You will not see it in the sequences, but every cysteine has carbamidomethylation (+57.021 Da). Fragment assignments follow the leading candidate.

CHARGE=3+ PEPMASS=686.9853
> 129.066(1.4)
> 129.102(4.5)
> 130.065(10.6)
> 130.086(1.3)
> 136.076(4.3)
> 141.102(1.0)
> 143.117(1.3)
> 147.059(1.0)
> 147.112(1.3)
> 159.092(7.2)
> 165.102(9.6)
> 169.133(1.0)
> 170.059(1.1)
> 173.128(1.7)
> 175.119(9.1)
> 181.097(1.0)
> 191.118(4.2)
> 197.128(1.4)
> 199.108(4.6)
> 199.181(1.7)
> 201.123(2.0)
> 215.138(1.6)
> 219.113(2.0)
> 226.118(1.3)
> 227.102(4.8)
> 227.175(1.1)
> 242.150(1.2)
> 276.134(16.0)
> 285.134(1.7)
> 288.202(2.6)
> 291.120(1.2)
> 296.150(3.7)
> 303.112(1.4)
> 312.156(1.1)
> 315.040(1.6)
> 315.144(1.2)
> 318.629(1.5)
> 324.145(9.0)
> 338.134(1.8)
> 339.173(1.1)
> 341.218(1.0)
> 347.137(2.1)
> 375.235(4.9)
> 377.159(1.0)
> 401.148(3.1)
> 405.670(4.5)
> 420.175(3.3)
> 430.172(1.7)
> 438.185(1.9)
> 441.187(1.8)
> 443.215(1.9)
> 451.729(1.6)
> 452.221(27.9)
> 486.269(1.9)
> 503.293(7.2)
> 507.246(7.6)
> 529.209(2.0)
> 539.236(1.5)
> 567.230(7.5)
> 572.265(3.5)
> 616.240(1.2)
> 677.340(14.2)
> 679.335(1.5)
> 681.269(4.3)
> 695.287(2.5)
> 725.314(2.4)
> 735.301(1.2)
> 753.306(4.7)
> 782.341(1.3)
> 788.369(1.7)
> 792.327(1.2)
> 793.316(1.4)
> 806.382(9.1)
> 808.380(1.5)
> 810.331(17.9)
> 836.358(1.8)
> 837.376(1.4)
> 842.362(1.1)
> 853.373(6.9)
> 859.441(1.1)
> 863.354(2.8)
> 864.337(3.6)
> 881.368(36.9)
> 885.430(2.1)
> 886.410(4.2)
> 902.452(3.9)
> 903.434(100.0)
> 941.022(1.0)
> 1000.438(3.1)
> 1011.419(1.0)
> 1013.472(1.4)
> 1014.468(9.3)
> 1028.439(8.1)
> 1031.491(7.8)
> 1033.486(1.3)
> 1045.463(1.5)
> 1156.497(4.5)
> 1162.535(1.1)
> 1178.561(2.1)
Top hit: unknown

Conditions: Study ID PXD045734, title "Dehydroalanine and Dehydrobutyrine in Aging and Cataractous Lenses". Species: Homo sapiens. Sample conditions: material: lens fiber cells; extract: urea-insoluble fraction; lens region: cortex. Cleavage enzyme: trypsin. MS instrument: Q Exactive | fragmentation: HCD.